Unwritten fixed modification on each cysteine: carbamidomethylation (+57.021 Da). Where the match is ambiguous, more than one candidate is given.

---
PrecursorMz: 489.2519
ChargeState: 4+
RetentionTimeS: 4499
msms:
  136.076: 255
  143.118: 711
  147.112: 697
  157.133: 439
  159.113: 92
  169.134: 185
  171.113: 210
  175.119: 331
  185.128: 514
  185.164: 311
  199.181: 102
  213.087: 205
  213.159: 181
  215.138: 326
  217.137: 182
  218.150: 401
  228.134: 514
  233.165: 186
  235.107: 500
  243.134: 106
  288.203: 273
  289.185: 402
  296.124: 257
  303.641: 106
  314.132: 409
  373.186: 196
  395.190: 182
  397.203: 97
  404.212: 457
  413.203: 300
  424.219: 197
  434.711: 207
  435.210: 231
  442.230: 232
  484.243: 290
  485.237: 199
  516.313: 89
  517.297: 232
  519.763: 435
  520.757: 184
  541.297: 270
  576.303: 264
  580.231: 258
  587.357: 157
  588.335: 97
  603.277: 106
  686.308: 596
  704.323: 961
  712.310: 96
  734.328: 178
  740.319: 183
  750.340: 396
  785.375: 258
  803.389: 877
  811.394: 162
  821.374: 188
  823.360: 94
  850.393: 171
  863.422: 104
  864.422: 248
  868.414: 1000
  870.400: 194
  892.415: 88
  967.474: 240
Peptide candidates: none found
Precursor neutral mass: 1952.978 Da

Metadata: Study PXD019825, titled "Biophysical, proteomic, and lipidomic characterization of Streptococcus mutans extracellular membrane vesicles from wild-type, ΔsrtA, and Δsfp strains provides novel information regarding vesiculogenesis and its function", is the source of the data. In terms of species, the sample is from Streptococcus mutans serotype C. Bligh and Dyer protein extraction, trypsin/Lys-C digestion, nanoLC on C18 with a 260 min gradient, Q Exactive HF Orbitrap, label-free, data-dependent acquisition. Proteins were subjected to digestion with trypsin. Instrument of acquisition: Q Exactive HF.